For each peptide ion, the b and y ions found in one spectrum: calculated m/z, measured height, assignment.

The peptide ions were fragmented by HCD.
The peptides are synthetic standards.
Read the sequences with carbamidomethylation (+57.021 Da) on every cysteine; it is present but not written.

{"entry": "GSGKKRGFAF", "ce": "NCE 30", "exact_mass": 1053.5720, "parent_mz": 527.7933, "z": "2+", "x": [166.0863, 237.1234, 409.7352, 427.2558, 445.2538, 455.7665, 499.2825, 597.3143, 725.4093, 889.5002, 910.5258], "relInt": [133, 133, 266, 133, 999, 466, 200, 133, 333, 67, 67], "assignment": ["y_1", "y_2", "b_8++", "y_7++", "b_9++", "y_8++", "y_9++", "y_5", "y_6", "b_9", "y_8"]}

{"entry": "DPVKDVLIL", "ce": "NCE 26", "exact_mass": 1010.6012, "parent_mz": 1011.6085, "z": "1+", "x": [213.0870, 312.1554, 440.2504, 555.2773, 654.3457, 700.4603, 767.4298, 799.5287, 880.5139, 896.5815], "relInt": [20, 100, 120, 170, 450, 120, 679, 10, 999, 220], "assignment": ["b_2", "b_3", "b_4", "b_5", "b_6", "y_6", "b_7", "y_7", "b_8", "y_8"]}

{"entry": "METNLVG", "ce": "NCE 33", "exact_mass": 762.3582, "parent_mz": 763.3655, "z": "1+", "x": [175.1077, 261.0904, 362.1380, 476.1810, 589.2650, 688.3334], "relInt": [50, 939, 430, 639, 999, 140], "assignment": ["y_2", "b_2", "b_3", "b_4", "b_5", "b_6"]}

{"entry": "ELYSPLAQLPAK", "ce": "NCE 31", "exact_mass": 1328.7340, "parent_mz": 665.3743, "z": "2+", "x": [147.1128, 218.1499, 243.1339, 315.2027, 406.1973, 419.2633, 428.2867, 462.7793, 493.2293, 556.3453, 627.3824, 740.4665, 774.4033, 837.5193, 924.5513, 1087.6146], "relInt": [80, 40, 539, 470, 110, 619, 200, 80, 50, 110, 330, 150, 20, 999, 430, 260], "assignment": ["y_1", "y_2", "b_2", "y_3", "b_3", "y_8++", "y_4", "y_9++", "b_4", "y_5", "y_6", "y_7", "b_7", "y_8", "y_9", "y_10"]}

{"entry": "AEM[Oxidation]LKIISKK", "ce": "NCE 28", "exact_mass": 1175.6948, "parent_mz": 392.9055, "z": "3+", "x": [147.1128, 201.0870, 238.1656, 275.2078, 294.7076, 295.1544, 348.1224, 351.6964, 358.7551, 362.2398, 415.2971, 461.2065, 475.3239, 488.8148, 553.3361, 588.4079, 589.3014, 702.3855, 716.5029, 829.5870], "relInt": [330, 330, 50, 100, 80, 30, 320, 10, 90, 539, 140, 160, 529, 999, 799, 330, 80, 160, 120, 70], "assignment": ["y_1", "b_2", "y_4++", "y_2", "y_5++", "b_5++", "b_3", "b_6++", "y_6++", "y_3", "y_7++", "b_4", "y_4", "y_8++", "y_9++", "y_5", "b_5", "b_6", "y_6", "y_7"]}

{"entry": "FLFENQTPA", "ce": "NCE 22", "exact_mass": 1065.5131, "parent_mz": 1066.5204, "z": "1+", "x": [187.1077, 288.1554, 416.2140, 530.2569, 537.2708, 651.3137, 659.2995, 779.3723, 806.3679, 880.4199, 977.4727], "relInt": [20, 10, 20, 40, 30, 70, 30, 210, 40, 999, 20], "assignment": ["y_2", "y_3", "y_4", "y_5", "b_4", "b_5", "y_6", "b_6", "y_7", "b_7", "b_8"]}

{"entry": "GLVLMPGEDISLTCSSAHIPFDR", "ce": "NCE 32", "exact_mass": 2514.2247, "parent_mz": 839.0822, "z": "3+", "x": [171.1128, 175.1190, 270.1812, 383.2653, 514.3058, 534.2671, 647.3511, 745.8564, 784.4100, 802.3985, 855.4471, 859.9120, 942.4792, 952.9440, 1001.4704, 1029.5112, 1189.5419, 1290.5896, 1403.6736, 1490.7057, 1603.7897], "relInt": [150, 220, 739, 210, 60, 999, 160, 80, 90, 110, 100, 60, 80, 50, 609, 120, 110, 160, 80, 220, 50], "assignment": ["b_2", "y_1", "b_3", "b_4", "b_5", "y_4", "y_5", "y_13++", "y_6", "y_14++", "y_7", "y_15++", "y_8", "y_17++", "y_18++", "y_9", "y_10", "y_11", "y_12", "y_13", "y_14"]}

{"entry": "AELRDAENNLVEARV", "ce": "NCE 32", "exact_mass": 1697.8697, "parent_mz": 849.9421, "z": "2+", "x": [201.0870, 274.1874, 314.1711, 345.2245, 470.2722, 474.2671, 507.2360, 563.7780, 573.3355, 585.2991, 686.4196, 693.3602, 749.9023, 785.3788, 791.4026, 814.4235, 899.4218, 914.5054, 1013.4647, 1043.5480, 1114.5851, 1126.5487, 1225.6172, 1229.6121, 1354.6598, 1425.6969], "relInt": [80, 20, 10, 320, 40, 60, 50, 40, 40, 110, 40, 20, 999, 70, 110, 20, 20, 90, 70, 40, 100, 50, 70, 100, 160, 10], "assignment": ["b_2", "y_2", "b_3", "y_3", "b_4", "y_4", "b_9++", "b_10++", "y_5", "b_5", "y_6", "y_12++", "y_13++", "b_7", "b_14++", "y_14++", "b_8", "y_8", "b_9", "y_9", "y_10", "b_10", "b_11", "y_11", "b_12", "b_13"]}

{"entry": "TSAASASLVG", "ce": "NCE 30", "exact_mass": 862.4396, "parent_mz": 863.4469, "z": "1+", "x": [260.1241, 331.1612, 418.1932, 489.2303, 576.2624, 689.3464, 788.4149], "relInt": [951, 999, 880, 738, 571, 666, 428], "assignment": ["b_3", "b_4", "b_5", "b_6", "b_7", "b_8", "b_9"]}

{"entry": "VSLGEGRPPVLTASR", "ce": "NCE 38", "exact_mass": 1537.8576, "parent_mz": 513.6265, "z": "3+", "x": [175.1190, 187.1077, 262.1510, 333.1881, 372.2242, 420.7505, 434.2358, 498.8011, 527.3118, 547.3198, 591.8331, 620.3439, 646.3882, 676.8859, 699.3784, 720.4019, 743.4410, 840.4938, 893.4839], "relInt": [170, 190, 30, 50, 30, 230, 90, 20, 400, 110, 120, 999, 30, 529, 20, 669, 130, 779, 20], "assignment": ["y_1", "b_2", "y_2", "y_3", "y_7++", "y_8++", "y_4", "y_9++", "y_10++", "y_5", "y_11++", "y_12++", "y_6", "y_13++", "b_7", "y_14++", "y_7", "y_8", "b_9"]}

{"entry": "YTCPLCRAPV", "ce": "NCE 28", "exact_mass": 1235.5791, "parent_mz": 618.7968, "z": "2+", "x": [215.1390, 265.1183, 406.7260, 425.1489, 442.2773, 486.7413, 602.3079, 715.3920, 812.4447, 972.4753, 1022.4547, 1073.5231], "relInt": [160, 80, 130, 50, 30, 430, 100, 80, 999, 300, 90, 30], "assignment": ["y_2", "b_2", "y_7++", "b_3", "y_4", "y_8++", "y_5", "y_6", "y_7", "y_8", "b_8", "y_9"]}

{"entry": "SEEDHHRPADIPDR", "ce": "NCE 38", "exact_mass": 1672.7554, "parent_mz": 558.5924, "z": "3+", "x": [175.1190, 194.1030, 217.0819, 290.1459, 346.1245, 387.1987, 392.2034, 446.1888, 461.1514, 470.2540, 500.2827, 538.7834, 587.7473, 598.2103, 607.3129, 615.3097, 644.2892, 664.8264, 686.3468, 729.3477, 735.2693, 750.3291, 783.3995, 793.8690, 891.3704, 1174.4872], "relInt": [899, 30, 440, 30, 40, 300, 70, 70, 20, 350, 999, 789, 230, 80, 599, 110, 30, 200, 70, 310, 30, 30, 490, 50, 30, 20], "assignment": ["y_1", "y_3++", "b_2", "y_2", "b_3", "y_3", "y_7++", "b_7++", "b_4", "y_8++", "y_4", "y_9++", "b_10++", "b_5", "y_10++", "y_5", "b_11++", "y_11++", "y_6", "y_12++", "b_6", "b_13++", "y_7", "y_13++", "b_7", "b_10"]}